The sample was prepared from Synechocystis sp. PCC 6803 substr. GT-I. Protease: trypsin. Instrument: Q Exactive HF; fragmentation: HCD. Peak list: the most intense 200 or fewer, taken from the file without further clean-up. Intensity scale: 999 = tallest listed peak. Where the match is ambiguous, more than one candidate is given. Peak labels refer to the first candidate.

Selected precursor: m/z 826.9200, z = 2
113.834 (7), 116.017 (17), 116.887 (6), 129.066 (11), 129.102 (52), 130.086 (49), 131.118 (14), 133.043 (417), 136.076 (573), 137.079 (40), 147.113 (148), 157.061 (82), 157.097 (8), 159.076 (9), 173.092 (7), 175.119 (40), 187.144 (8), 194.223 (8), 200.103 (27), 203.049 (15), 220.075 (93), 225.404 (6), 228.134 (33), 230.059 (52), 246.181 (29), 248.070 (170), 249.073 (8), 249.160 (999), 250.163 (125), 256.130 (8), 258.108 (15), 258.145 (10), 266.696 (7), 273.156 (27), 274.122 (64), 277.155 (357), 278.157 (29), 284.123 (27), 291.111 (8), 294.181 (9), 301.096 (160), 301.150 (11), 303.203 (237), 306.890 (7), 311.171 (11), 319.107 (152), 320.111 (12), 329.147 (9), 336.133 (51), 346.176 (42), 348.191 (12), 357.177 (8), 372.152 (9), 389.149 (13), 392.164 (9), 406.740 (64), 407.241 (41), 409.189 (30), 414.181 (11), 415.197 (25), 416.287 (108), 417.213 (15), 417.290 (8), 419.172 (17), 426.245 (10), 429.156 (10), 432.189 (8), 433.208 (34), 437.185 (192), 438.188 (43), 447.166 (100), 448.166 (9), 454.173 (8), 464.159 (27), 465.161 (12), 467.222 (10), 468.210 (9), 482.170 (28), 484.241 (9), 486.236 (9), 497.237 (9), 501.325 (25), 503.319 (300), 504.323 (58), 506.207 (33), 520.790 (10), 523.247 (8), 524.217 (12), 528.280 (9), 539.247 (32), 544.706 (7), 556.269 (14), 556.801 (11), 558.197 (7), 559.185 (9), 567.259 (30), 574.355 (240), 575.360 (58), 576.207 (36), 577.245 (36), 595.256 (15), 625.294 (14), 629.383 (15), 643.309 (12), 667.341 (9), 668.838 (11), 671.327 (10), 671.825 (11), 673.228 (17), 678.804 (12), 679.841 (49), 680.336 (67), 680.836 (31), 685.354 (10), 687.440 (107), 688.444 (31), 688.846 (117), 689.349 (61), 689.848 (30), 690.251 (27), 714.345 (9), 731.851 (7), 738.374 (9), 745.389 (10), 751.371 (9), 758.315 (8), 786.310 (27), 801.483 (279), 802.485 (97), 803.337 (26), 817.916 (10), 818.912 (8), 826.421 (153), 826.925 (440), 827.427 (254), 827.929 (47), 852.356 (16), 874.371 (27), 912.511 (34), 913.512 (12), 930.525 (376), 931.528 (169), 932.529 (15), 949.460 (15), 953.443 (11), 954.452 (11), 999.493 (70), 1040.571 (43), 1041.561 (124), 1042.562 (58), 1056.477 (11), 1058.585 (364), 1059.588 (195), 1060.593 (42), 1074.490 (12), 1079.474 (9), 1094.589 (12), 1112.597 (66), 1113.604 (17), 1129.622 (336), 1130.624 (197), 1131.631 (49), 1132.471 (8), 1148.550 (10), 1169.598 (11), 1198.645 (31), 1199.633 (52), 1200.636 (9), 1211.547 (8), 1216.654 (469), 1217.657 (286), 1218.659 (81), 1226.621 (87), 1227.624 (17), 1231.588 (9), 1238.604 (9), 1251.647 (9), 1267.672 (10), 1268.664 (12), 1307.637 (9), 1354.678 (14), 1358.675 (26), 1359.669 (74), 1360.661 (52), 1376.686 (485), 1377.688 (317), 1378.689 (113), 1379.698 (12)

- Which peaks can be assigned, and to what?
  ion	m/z
y1 +K	147.113
y2 +V	246.181
y3 +G	303.203
y4 +L	416.287
y5 +S	503.319
y6 +A	574.355
y7 +L	687.440
y8 +N	801.483
y9 +E	930.525
y10 +Q	1058.585
y11 +A	1129.622
y12 +S	1216.654
y13 +C(+57.02)	1376.686
y13 2+	688.846
y14 2+ +I	745.389
b2 +YI	277.155
b3 +C(+57.02)	437.185
b4 +S	524.217
b5 +A	595.256
b7 +QE	852.356
b9 +NL	1079.474
y1-H2O	129.102
y1-NH3	130.086
y9-H2O	912.511
y10-H2O	1040.571
y10-NH3	1041.561
y10-H2O 2+	520.790
y11-NH3	1112.597
y11-NH3 2+	556.801
y12-H2O	1198.645
y12-NH3	1199.633
y13-H2O	1358.675
y13-NH3	1359.669
y13-H2O 2+	679.841
y13-NH3 2+	680.336
b3-H2O	419.172
b4-H2O	506.207
b5-H2O	577.245
a2	249.160
a3	409.189
a5	567.259
precursor-H2O 2+	817.916
precursor 2+	826.925
int GV	157.097
int SA	159.076
int AQ	200.103
int C(+57.02)S-CO	220.075
int NL	228.134
int C(+57.02)S-H2O	230.059
int C(+57.02)S	248.070
int QE	258.108
int SLG	258.145
int IC(+57.02)	274.122
int C(+57.02)SA-H2O	301.096
int C(+57.02)SA	319.107
int AQE	329.147
int ENL	357.177
int QEN	372.152
int IC(+57.02)SA	432.189
int C(+57.02)SAQ	447.166
C(cam) immonium	133.043
Y immonium	136.076
Y immonium 13C	137.079
int C(+57.02)S 13C	249.073
a2 13C	250.163
b2 13C	278.157
int C(+57.02)SA 13C	320.111
y4 13C	417.290
b3 13C	438.188
int C(+57.02)SAQ 13C	448.166
y5 13C	504.323
y6 13C	575.360
y13-NH3 2+ 13C	680.836
y7 13C	688.444
y13 2+ 13C	689.349
y13 2+ 13C2	689.848
y8 13C	802.485
precursor 2+ 13C	827.427
precursor 2+ 13C2	827.929
y9-H2O 13C	913.512
y9 13C	931.528
y9 13C2	932.529
y10-NH3 13C	1042.562
y10 13C	1059.588
y10 13C2	1060.593
y11-NH3 13C	1113.604
y11 13C	1130.624
y11 13C2	1131.631
y12-NH3 13C	1200.636
y12 13C	1217.657
y12 13C2	1218.659
y13-NH3 13C	1360.661
y13 13C	1377.688
y13 13C2	1378.689
y13 13C3	1379.698

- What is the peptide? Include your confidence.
  YIC(+57.02)SAQENLASLGVK, probability 99%

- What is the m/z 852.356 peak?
  m/z: 852.356 | Ion: b7 | Description: the first 7 residues (YICSAQE), charge 1+

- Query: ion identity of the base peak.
  For m/z 249.160, the assignment is a2: the first 2 residues (YI), charge 1+, minus CO.

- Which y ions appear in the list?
  y1, y2, y3, y4, y5, y6, y7, y8, y9, y10, y11, y12, y13 and y14.

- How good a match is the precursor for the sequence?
  The theoretical m/z is 826.9193, which gives an error of +0.9 ppm.